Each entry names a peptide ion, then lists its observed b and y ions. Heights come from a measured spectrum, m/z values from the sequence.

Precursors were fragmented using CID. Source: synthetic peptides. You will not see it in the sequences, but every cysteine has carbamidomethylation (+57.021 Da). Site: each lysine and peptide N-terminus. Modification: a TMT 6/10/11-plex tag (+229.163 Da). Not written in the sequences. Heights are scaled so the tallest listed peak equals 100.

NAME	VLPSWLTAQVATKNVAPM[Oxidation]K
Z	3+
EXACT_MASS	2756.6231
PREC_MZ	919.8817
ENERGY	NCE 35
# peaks
1215.203  25 [y18++]
1158.661  67 [y17++]
1069.641  100 [b16++]
1034.122  67 [b15++]
984.588  33 [b14++]
927.566  17 [b13++]
866.513  8 [y12++]
812.487  8 [b5+]
691.401  17 [y4+]
620.364  25 [y3+]
442.323  42 [b2+]
376.276  17 [y1+]
329.239  17 [b1+]

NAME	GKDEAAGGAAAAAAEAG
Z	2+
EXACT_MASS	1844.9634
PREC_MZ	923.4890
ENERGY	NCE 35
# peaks
1428.785  2 [b12+]
1357.748  5 [b11+]
1286.710  4 [b10+]
1215.673  3 [b9+]
1144.636  2 [b8+]
1087.615  5 [b7+]
1030.593  5 [b6+]
959.556  4 [b5+]
958.459  1 [y13+]
888.519  6 [b4+]
887.422  4 [y12+]
885.973  74 [b16++]
850.454  100 [b15++]
816.385  3 [y11+]
785.933  50 [b14++]
759.477  43 [b3+]
750.415  70 [b13++]
714.896  48 [b12++]
679.377  22 [b11++]
644.450  8 [b2+]
643.859  12 [b10++]
608.340  8 [b9++]
572.822  3 [b8++]
489.230  1 [y6+]

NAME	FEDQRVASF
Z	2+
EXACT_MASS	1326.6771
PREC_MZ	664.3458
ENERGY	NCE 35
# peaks
951.453  2 [y8+]
822.410  3 [y7+]
749.367  1 [b4+]
707.383  76 [y6+]
621.308  100 [b3+]
581.806  8 [b8++]
538.290  3 [b7++]
506.281  6 [b2+]
502.772  2 [b6++]
453.238  6 [b5++]
377.239  3 [b1+]

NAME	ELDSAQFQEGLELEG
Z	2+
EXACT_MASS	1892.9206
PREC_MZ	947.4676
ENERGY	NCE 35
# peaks
1576.769  31 [b12+]
1447.727  69 [b11+]
1422.638  4 [y13+]
1334.643  12 [b10+]
1277.621  65 [b9+]
1220.579  4 [y11+]
1149.542  69 [y10+]
1148.578  69 [b8+]
1021.484  88 [y9+]
1020.520  65 [b7+]
874.415  81 [y8+]
873.452  100 [b6+]
746.357  38 [y7+]
745.393  27 [b5+]
674.356  19 [b4+]
617.314  15 [y6+]
587.324  12 [b3+]
560.293  4 [y5+]
472.297  15 [b2+]
447.209  15 [y4+]
359.213  8 [b1+]
318.166  12 [y3+]

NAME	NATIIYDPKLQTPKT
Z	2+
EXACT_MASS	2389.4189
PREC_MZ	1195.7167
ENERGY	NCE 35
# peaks
1875.135  2 [y12+]
1817.057  4 [b12+]
1762.052  5 [y11+]
1716.010  3 [b11+]
1648.967  8 [y10+]
1587.951  4 [b10+]
1485.904  8 [y9+]
1474.867  2 [b9+]
1370.877  100 [y8+]
1136.188  21 [b14++]
1117.609  7 [b8+]
1024.114  3 [y14++]
1020.556  100 [b7+]
957.559  2 [b13++]
938.071  2 [y12++]
916.567  6 [y6+]
909.032  3 [b12++]
905.529  9 [b6+]
881.529  2 [y11++]
824.987  2 [y10++]
803.482  4 [y5+]
743.456  5 [y9++]
742.466  16 [b5+]
737.937  2 [b9++]
685.942  34 [y8++]
675.424  6 [y4+]
629.382  14 [b4+]
574.376  12 [y3+]
516.298  10 [b3+]
415.250  3 [b2+]
344.213  1 [b1+]